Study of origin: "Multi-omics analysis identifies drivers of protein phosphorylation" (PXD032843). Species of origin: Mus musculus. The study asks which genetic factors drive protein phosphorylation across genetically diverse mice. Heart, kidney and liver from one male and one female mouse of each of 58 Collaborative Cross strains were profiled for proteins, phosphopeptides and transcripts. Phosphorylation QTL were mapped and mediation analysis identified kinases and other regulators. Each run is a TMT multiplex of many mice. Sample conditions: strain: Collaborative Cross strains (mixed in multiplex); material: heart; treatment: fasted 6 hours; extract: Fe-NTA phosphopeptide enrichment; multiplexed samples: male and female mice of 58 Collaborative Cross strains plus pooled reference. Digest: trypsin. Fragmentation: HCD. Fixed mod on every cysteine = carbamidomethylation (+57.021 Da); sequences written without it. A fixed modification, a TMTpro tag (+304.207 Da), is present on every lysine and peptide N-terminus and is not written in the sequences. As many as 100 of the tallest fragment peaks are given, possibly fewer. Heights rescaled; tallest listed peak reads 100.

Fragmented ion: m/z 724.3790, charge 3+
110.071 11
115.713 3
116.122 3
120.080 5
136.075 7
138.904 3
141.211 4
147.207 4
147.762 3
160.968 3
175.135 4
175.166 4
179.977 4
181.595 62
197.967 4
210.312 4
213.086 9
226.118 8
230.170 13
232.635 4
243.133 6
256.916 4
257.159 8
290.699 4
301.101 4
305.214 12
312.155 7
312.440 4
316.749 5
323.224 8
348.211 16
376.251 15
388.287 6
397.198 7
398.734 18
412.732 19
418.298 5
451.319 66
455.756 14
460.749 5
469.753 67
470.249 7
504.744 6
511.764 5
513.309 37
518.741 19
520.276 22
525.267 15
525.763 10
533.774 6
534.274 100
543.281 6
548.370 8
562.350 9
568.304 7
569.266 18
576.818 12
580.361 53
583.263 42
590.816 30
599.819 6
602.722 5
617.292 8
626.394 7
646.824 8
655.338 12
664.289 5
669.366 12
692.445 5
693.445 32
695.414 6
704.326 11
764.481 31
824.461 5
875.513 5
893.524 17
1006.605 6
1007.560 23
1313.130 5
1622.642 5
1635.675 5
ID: AHLS(ph)ENELEALEK - near certain
Elemental formula: C79[13C]14H154N19[15N]4O33P
Theoretical neutral mass: 2170.1168 Da
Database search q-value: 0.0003
Protein: RNA-binding protein 10 (Rbm10, Q99KG3)
Position in protein: 794-806
Organism: Mus musculus
Precursor neutral mass: 2170.115 Da
Stretches of unproven order: E5-N6
Ion assignments: immonium H = 110.071, internal-EL = 243.133, b2++ = 257.159, whole tag = 305.214, b4-H3PO4++ = 348.211, b1+ = 376.251, b4++ = 397.198, b5-H3PO4++ = 412.732, y1+ = 451.319, b6-H3PO4++ = 469.753, b2+ = 513.309, b6++ = 518.741, b7-H3PO4++ = 534.274, y2-H2O+ = 562.350, y2+ = 580.361, b7++ = 583.263, b8-H3PO4++ = 590.816, b3+ = 626.394, b9-H3PO4++ = 655.338, y3+ = 693.445, b4-H3PO4+ = 695.414, b9++ = 704.326, y4+ = 764.481, b5-H3PO4+ = 824.461, y5-H2O+ = 875.513, y5+ = 893.524, y6+ = 1006.605